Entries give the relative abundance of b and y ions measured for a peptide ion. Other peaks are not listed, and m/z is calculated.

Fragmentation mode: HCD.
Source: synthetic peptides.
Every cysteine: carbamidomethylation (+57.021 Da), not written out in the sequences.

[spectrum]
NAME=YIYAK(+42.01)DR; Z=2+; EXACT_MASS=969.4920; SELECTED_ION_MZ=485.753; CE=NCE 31
    (175.119, 8) (y_1)
    (277.155, 9) (b_2)
    (290.146, 2) (y_2)
    (347.680, 3) (y_5^2)
    (460.251, 8) (y_3)
    (531.289, 21) (y_4)
    (694.352, 100) (y_5)
    (807.436, 8) (y_6)

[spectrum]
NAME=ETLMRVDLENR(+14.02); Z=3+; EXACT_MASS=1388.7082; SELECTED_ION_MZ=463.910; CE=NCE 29
    (189.135, 7) (y_1)
    (273.156, 1) (y_4^2)
    (303.178, 22) (y_2)
    (432.220, 23) (y_3)
    (458.254, 56) (y_7^2)
    (523.774, 100) (y_8^2)
    (545.304, 22) (y_4)
    (580.316, 73) (y_9^2)
    (630.840, 14) (y_10^2)
    (660.331, 15) (y_5)
    (759.400, 6) (y_6)

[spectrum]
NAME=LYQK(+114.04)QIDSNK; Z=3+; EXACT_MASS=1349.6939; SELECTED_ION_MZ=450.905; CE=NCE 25
    (147.113, 5) (y_1)
    (261.156, 6) (y_2)
    (277.155, 30) (b_2)
    (288.653, 5) (y_5^2)
    (324.179, 12) (b_4^2)
    (348.188, 29) (y_3)
    (352.682, 2) (y_6^2)
    (388.208, 11) (b_5^2)
    (405.213, 13) (b_3)
    (444.751, 3) (b_6^2)
    (463.215, 100) (y_4)
    (473.751, 18) (y_7^2)
    (502.264, 1) (b_7^2)
    (537.781, 30) (y_8^2)
    (576.299, 71) (y_5)
    (602.801, 2) (b_9^2)
    (619.312, 60) (y_9^2)
    (647.351, 10) (b_4)
    (704.357, 18) (y_6)
    (775.410, 21) (b_5)
    (946.495, 7) (y_7)

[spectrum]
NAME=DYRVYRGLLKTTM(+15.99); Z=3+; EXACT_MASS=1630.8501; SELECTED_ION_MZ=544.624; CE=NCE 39
    (166.053, 100) (y_1)
    (267.101, 30) (y_2)
    (279.098, 7) (b_2)
    (368.149, 4) (y_3)
    (427.219, 10) (b_6^2)
    (435.199, 7) (b_3)
    (455.730, 3) (b_7^2)
    (468.271, 3) (y_8^2)
    (496.244, 3) (y_4)
    (512.272, 15) (b_8^2)
    (534.267, 5) (b_4)
    (549.802, 4) (y_9^2)
    (568.814, 29) (b_9^2)
    (599.337, 7) (y_10^2)
    (609.328, 5) (y_5)
    (632.862, 84) (b_10^2)
    (677.387, 2) (y_11^2)
    (683.385, 10) (b_11^2)
    (697.330, 5) (b_5)
    (733.909, 6) (b_12^2)
    (1136.621, 4) (b_9)

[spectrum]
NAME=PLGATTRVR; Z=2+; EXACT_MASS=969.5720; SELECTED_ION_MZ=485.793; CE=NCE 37
    (175.119, 91) (y_1)
    (211.144, 40) (b_2)
    (268.166, 33) (b_3)
    (274.187, 12) (y_2)
    (339.203, 9) (b_4)
    (352.214, 4) (y_6^2)
    (380.725, 31) (y_7^2)
    (437.267, 64) (y_8^2)
    (531.336, 6) (y_4)
    (541.298, 5) (b_6)
    (632.384, 18) (y_5)
    (697.399, 28) (b_7)
    (703.421, 10) (y_6)
    (760.442, 100) (y_7)
    (796.468, 6) (b_8)
    (873.526, 44) (y_8)

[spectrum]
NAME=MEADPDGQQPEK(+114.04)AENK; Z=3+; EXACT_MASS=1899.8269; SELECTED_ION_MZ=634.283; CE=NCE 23
    (147.113, 1) (y_1)
    (261.090, 31) (b_2)
    (261.156, 3) (y_2)
    (332.127, 8) (b_3)
    (390.198, 1) (y_3)
    (447.154, 24) (b_4)
    (461.235, 2) (y_4)
    (465.238, 12) (y_7^2)
    (529.267, 1) (y_8^2)
    (621.807, 4) (y_10^2)
    (659.234, 1) (b_6)
    (679.321, 4) (y_11^2)
    (703.373, 1) (y_5)
    (716.256, 3) (b_7)
    (727.847, 100) (y_12^2)
    (785.361, 16) (y_13^2)
    (820.879, 49) (y_14^2)
    (844.314, 5) (b_8)
    (885.400, 14) (y_15^2)
    (929.469, 20) (y_7)
    (972.373, 4) (b_9)
    (1057.527, 1) (y_8)

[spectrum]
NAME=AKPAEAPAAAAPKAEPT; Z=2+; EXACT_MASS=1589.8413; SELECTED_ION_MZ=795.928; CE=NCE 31
    (120.066, 6) (y_1)
    (200.139, 24) (b_2)
    (217.118, 92) (y_2)
    (297.192, 7) (b_3)
    (346.161, 5) (y_3)
    (368.229, 4) (b_4)
    (497.272, 20) (b_5)
    (512.277, 12) (y_11^2)
    (523.785, 6) (b_12^2)
    (545.293, 5) (y_5)
    (568.309, 32) (b_6)
    (623.351, 6) (b_14^2)
    (642.346, 47) (y_6)
    (687.872, 43) (b_15^2)
    (696.362, 92) (y_15^2)
    (713.383, 16) (y_7)
    (736.399, 7) (b_8)
    (760.409, 6) (y_16^2)
    (784.420, 15) (y_8)
    (807.436, 36) (b_9)
    (855.457, 8) (y_9)
    (878.473, 19) (b_10)
    (949.510, 28) (b_11)
    (1023.547, 100) (y_11)
    (1046.563, 9) (b_12)
    (1094.584, 19) (y_12)
    (1223.627, 7) (y_13)
    (1294.664, 6) (y_14)
    (1374.738, 17) (b_15)
    (1391.717, 28) (y_15)

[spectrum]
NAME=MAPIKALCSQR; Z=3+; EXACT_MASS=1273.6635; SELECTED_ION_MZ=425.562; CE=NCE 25
    (175.119, 2) (y_1)
    (203.085, 18) (b_2)
    (390.210, 6) (y_3)
    (431.732, 28) (y_7^2)
    (488.274, 14) (y_8^2)
    (536.800, 100) (y_9^2)
    (550.240, 9) (y_4)
    (572.319, 29) (y_10^2)
    (663.324, 9) (y_5)
    (734.361, 18) (y_6)
    (862.456, 13) (y_7)
    (975.540, 2) (y_8)

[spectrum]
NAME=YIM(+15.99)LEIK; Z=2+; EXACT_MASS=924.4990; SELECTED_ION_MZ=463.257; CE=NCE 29
    (147.113, 16) (y_1)
    (260.197, 25) (y_2)
    (277.155, 17) (b_2)
    (381.725, 10) (y_6^2)
    (389.239, 5) (y_3)
    (424.190, 11) (b_3)
    (502.324, 18) (y_4)
    (537.274, 3) (b_4)
    (649.359, 100) (y_5)
    (666.317, 3) (b_5)
    (762.443, 30) (y_6)

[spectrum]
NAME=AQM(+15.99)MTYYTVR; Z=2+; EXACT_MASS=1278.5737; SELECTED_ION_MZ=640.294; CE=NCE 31
    (175.119, 20) (y_1)
    (200.103, 86) (b_2)
    (274.187, 8) (y_2)
    (347.138, 20) (b_3)
    (375.235, 23) (y_3)
    (538.298, 41) (y_4)
    (540.746, 9) (y_8^2)
    (701.362, 59) (y_5)
    (802.409, 100) (y_6)
    (933.450, 61) (y_7)
    (1080.485, 81) (y_8)

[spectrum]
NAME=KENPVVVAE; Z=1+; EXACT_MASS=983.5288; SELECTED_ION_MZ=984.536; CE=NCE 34
    (219.098, 8) (y_2)
    (258.145, 13) (b_2)
    (372.188, 55) (b_3)
    (417.234, 5) (y_4)
    (469.241, 10) (b_4)
    (568.309, 61) (b_5)
    (613.356, 28) (y_6)
    (667.377, 100) (b_6)
    (766.446, 67) (b_7)
    (837.483, 23) (b_8)

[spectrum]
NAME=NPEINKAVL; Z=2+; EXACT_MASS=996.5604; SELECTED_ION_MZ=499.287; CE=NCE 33
    (132.102, 100) (y_1)
    (212.103, 45) (b_2)
    (231.170, 46) (y_2)
    (341.146, 41) (b_3)
    (348.687, 6) (b_6^2)
    (384.206, 7) (b_7^2)
    (430.302, 15) (y_4)
    (442.266, 77) (y_8^2)
    (454.230, 22) (b_4)
    (544.345, 29) (y_5)
    (568.273, 9) (b_5)
    (657.429, 34) (y_6)
    (696.367, 15) (b_6)
    (767.405, 54) (b_7)
    (786.472, 22) (y_7)
    (866.473, 9) (b_8)
    (883.525, 3) (y_8)

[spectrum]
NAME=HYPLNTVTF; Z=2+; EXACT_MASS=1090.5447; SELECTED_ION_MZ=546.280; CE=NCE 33
    (166.086, 100) (y_1)
    (267.134, 65) (y_2)
    (301.130, 29) (b_2)
    (313.158, 5) (b_5^2)
    (363.682, 9) (b_6^2)
    (463.740, 9) (b_8^2)
    (511.266, 11) (b_4)
    (625.309, 23) (b_5)
    (726.357, 31) (b_6)
    (825.425, 11) (b_7)
    (926.473, 9) (b_8)